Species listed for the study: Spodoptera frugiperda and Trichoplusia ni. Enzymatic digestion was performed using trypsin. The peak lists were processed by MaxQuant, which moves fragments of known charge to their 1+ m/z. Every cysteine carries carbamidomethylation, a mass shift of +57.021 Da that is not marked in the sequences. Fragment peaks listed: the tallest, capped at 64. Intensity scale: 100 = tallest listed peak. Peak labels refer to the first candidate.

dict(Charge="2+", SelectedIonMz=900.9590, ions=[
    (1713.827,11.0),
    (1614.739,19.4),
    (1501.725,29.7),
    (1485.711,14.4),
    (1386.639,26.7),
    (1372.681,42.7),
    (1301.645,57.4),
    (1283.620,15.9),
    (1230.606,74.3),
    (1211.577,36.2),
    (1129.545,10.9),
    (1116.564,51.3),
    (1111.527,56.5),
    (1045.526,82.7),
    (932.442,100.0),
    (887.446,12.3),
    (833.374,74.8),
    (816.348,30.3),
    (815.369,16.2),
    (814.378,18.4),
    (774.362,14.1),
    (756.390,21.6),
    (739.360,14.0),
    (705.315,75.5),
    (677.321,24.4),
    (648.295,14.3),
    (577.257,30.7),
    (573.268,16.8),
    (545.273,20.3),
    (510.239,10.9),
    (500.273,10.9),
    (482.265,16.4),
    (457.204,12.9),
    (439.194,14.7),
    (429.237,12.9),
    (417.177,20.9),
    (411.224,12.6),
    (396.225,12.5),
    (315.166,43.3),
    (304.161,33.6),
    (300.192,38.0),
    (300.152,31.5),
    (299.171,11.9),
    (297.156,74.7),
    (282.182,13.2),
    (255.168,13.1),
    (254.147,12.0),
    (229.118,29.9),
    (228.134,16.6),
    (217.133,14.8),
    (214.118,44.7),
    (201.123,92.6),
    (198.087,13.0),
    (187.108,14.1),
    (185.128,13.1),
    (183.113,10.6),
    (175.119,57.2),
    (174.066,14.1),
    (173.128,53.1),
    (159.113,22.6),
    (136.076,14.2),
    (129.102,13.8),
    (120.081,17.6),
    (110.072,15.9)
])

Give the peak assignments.
175.12 [y1 +R], 304.16 [y2 +E], 577.26 [y5 +GSE], 648.30 [y6 +A], 705.32 [y7 +G], 833.37 [y8 +Q], 932.44 [y9 +V], 1045.53 [y10 +L], 1116.56 [y11 +A], 1230.61 [y12 +N], 1301.65 [y13 +A], 1372.68 [y14 +A], 1501.73 [y15 +E], 201.12 [b2 +SL], 300.19 [b3 +V], 429.24 [b4 +E], 500.27 [b5 +A], 756.39 [b8 +ANA], 815.37 [y8-H2O], 816.35 [y8-NH3], 183.11 [b2-H2O], 282.18 [b3-H2O], 411.22 [b4-H2O], 482.27 [b5-H2O], 739.36 [b8-NH3], 173.13 [a2], 185.13 [internal AL], 228.13 [internal VQ], 229.12 [internal VE], 299.17 [internal NAL]

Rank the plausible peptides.
SLVEAANALVQGAGSEER - confident

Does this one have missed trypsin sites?
Missed cleavages: none.

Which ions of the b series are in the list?
b2, b3, b4, b5 and b8.